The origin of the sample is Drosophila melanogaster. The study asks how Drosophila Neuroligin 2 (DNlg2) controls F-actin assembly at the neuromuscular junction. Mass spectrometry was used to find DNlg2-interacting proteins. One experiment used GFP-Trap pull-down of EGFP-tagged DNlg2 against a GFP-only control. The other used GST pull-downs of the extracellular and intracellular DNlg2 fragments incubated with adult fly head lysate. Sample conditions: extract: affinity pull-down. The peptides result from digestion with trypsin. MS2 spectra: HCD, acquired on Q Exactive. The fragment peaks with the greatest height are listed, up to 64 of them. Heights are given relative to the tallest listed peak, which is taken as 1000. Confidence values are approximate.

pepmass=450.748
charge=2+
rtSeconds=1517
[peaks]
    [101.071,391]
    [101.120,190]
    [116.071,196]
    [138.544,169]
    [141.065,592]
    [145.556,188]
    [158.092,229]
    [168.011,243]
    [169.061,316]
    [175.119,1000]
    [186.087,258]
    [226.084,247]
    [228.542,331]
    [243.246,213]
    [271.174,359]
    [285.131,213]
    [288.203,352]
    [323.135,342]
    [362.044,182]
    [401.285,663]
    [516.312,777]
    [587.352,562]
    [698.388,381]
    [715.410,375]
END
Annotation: 101.07 is imm(Q) | 158.09 is a2 | 169.06 is b2-NH3 | 175.12 is y1 | 186.09 is b2 | 271.17 is y2-NH3 | 288.20 is y2 | 401.29 is y3 | 516.31 is y4 | 587.35 is y5 | 698.39 is y6-NH3 | 715.41 is y6
Suggested sequence: ANQADIIR, probability 99%
Monoisotopic mass: 899.4825 Da
Share of listed intensity explained: 65%
Backbone bonds with an ion: 6 of 7
Source protein: Ankyrin (Ank, Q24241)
Position in protein: 475-482